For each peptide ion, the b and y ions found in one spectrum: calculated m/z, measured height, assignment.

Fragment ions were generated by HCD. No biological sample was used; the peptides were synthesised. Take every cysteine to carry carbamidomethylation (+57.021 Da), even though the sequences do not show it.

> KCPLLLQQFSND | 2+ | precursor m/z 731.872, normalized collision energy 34
134.045	90	y_1
248.088	879	y_2
289.133	689	b_2
335.120	380	y_3
363.223	160	b_6^2
386.186	140	b_3
427.252	80	b_7^2
482.188	140	y_4
491.281	110	b_8^2
499.270	330	b_4
610.247	110	y_5
612.354	999	b_5
725.438	609	b_6
738.305	70	y_6
853.496	450	b_7
981.555	420	b_8
1128.623	140	b_9
1174.610	60	y_10
1215.655	40	b_10

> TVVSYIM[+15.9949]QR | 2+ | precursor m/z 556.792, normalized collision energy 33
175.119	90	y_1
201.123	999	b_2
300.192	80	b_3
303.178	50	y_2
363.684	50	y_5^2
387.224	20	b_4
407.200	20	y_6^2
450.213	150	y_3
456.734	10	y_7^2
563.297	260	y_4
663.371	40	b_6
726.360	280	y_5
813.392	909	y_6
912.461	869	y_7
1011.529	10	y_8

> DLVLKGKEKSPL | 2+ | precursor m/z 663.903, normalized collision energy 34
132.102	20	y_1
229.118	549	b_2
229.155	999	y_2
316.187	160	y_3
328.187	480	b_3
441.271	50	b_4
443.771	60	y_8^2
444.282	60	y_4
500.314	90	y_9^2
506.314	40	b_9^2
549.848	120	y_10^2
573.324	20	y_5
598.356	40	b_11^2
606.390	40	y_11^2
626.387	40	b_6
701.419	20	y_6
754.482	30	b_7
758.441	160	y_7
883.525	70	b_8
886.536	180	y_8
999.620	100	y_9
1011.620	70	b_9
1098.652	140	b_10

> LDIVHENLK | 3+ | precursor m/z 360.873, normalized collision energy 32
147.113	999	y_1
229.118	456	b_2
260.197	263	y_2
320.674	543	y_5^2
370.208	245	y_6^2
374.240	315	y_3
484.264	123	y_8^2
503.282	350	y_4
640.341	491	y_5
739.410	263	y_6
821.415	35	b_7

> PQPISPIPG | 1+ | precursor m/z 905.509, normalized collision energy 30
173.092	619	y_2
226.119	999	b_2
323.171	140	b_3
383.229	140	y_4
436.255	400	b_4
470.261	150	y_5
523.287	400	b_5
620.340	130	b_6
680.398	470	y_7
733.424	290	b_7
808.456	20	y_8
830.477	30	b_8

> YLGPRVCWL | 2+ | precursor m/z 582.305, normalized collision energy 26
132.102	90	y_1
277.155	200	b_2
318.181	90	y_2
334.176	50	b_3
423.718	40	b_7^2
444.231	30	y_7^2
478.212	20	y_3
500.773	50	y_8^2
516.758	60	b_8^2
587.330	20	b_5
686.398	50	b_6
830.434	100	y_6
846.429	300	b_7
887.456	999	y_7
1000.540	100	y_8
1032.508	160	b_8

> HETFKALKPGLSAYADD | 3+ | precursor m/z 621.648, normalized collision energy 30
134.045	689	y_1
249.072	999	y_2
267.109	20	b_2
320.109	140	y_3
368.156	410	b_3
414.224	30	b_7^2
478.272	100	b_8^2
483.172	30	y_4
515.225	120	b_4
611.851	80	b_11^2
643.320	80	b_5
655.367	90	b_12^2
690.885	629	b_13^2
714.357	110	b_6
748.393	20	y_14^2
772.417	340	b_14^2
798.917	20	y_15^2
807.936	230	b_15^2
827.441	180	b_7
865.449	190	b_16^2
908.400	30	y_9
955.536	60	b_8

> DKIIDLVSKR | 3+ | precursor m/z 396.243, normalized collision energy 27
175.119	100	y_1
195.627	60	y_3^2
244.129	130	b_2
245.161	110	y_4^2
293.166	20	b_5^2
301.703	310	y_5^2
303.214	60	y_2
357.213	110	b_3
359.216	100	y_6^2
390.246	999	y_3
415.758	310	y_7^2
470.297	60	b_4
472.300	400	y_8^2
489.314	290	y_4
536.348	20	y_9^2
585.324	210	b_5
602.398	70	y_5
698.408	110	b_6
717.425	200	y_6
830.509	30	y_7

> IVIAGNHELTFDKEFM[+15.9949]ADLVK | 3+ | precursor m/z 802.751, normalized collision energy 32
147.113	270	y_1
213.160	999	b_2
246.181	120	y_2
326.244	150	b_3
359.265	170	y_3
397.281	40	b_4
474.292	70	y_4
545.329	80	y_5
548.789	70	y_9^2
606.302	20	y_10^2
692.365	70	y_6
730.361	20	y_12^2
784.409	30	b_14^2
786.903	20	y_13^2
834.447	60	b_8
839.433	130	y_7
851.424	70	y_14^2
919.953	70	y_15^2
947.531	60	b_9
968.476	180	y_8
976.975	30	y_16^2
1005.485	170	y_17^2
1024.493	100	b_18^2
1041.004	230	y_18^2
1048.579	40	b_10
1081.035	20	b_19^2
1096.571	60	y_9
1097.546	400	y_19^2
1147.080	40	y_20^2
1211.598	50	y_10
1310.674	50	b_12
1358.666	50	y_11
1459.714	70	y_12
1572.798	50	y_13
1701.840	20	y_14

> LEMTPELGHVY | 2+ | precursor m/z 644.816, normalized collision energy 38
182.081	200	y_1
243.134	999	b_2
281.150	40	y_2
374.174	80	b_3
418.208	180	y_3
475.230	160	y_4
588.314	160	y_5
717.357	50	y_6
814.409	420	y_7
915.457	70	y_8
1046.498	30	y_9

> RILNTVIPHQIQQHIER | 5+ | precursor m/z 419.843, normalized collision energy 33
175.119	599	y_1
270.192	999	b_2
277.656	180	y_4^2
304.162	280	y_2
383.277	599	b_3
396.879	889	y_9^3
417.246	599	y_3
429.230	879	y_10^3
462.257	180	y_7^2
497.319	539	b_4
526.286	130	y_8^2
554.305	500	y_4
594.815	579	y_9^2
598.367	300	b_5
643.342	370	y_10^2
682.363	310	y_5
810.422	460	y_6
923.506	390	y_7
1051.564	380	y_8
1188.623	60	y_9

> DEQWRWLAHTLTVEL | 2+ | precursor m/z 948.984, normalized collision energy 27
132.102	25	y_1
245.077	25	b_2
261.145	51	y_2
360.213	38	y_3
373.135	38	b_3
461.261	25	y_4
611.791	215	b_9^2
662.315	506	b_10^2
675.392	51	y_6
715.316	63	b_5
718.857	329	b_11^2
769.381	632	b_12^2
812.451	89	y_7
818.915	329	b_13^2
826.949	38	y_13^2
883.436	999	b_14^2
891.470	63	y_14^2
1014.479	215	b_7
1085.516	240	b_8
1222.575	202	b_9
1323.623	51	b_10
1436.707	38	b_11

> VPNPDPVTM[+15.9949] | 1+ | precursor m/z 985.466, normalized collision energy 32
166.053	40	y_1
197.128	240	b_2
267.101	420	y_2
311.171	230	b_3
366.169	30	y_3
408.224	40	b_4
463.222	999	y_4
523.251	849	b_5
578.249	40	y_5
620.304	130	b_6
675.302	460	y_6
719.372	200	b_7
789.345	70	y_7
820.420	70	b_8
886.398	120	y_8